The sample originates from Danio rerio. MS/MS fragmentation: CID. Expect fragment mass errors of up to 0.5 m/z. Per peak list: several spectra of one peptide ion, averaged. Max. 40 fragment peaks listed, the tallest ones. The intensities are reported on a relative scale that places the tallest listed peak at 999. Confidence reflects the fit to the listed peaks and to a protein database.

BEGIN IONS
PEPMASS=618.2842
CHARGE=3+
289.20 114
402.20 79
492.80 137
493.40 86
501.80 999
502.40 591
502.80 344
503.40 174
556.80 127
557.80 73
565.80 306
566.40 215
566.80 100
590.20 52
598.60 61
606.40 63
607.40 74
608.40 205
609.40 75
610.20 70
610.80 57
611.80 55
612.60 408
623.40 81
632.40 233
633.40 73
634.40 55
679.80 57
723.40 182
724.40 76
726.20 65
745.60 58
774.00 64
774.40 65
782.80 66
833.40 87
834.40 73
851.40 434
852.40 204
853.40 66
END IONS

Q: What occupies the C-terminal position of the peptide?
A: It is arginine (R).

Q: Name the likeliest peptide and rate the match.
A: TDDYLDQPC(+57.02)IETINR - 0.99

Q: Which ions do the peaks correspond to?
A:
m/z 289.20: y2
m/z 402.20: y3
m/z 492.80: y8-H2O 2+
m/z 501.80: y8 2+
m/z 556.80: y9-H2O 2+
m/z 565.80: y9 2+
m/z 590.20: b5-H2O
m/z 608.40: b5
m/z 609.40: b5 13C
m/z 612.60: prec-H2O 3+
m/z 623.40: y10 2+
m/z 632.40: y5
m/z 633.40: y5 13C
m/z 679.80: y11 2+
m/z 723.40: b6
m/z 724.40: b6 13C
m/z 745.60: y6
m/z 774.00: b13-H2O 2+
m/z 833.40: b7-H2O
m/z 851.40: b7
m/z 852.40: b7 13C

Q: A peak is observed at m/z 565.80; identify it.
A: You are looking at y9 2+ at m/z 565.80, which corresponds to the last 9 residues (QPCIETINR), charge 2+.

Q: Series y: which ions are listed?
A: y2, y3, y5, y6, y8, y9, y10 and y11.

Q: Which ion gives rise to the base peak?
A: The peak at m/z 501.80 is assigned to y8 2+, which represents the last 8 residues (PCIETINR), charge 2+.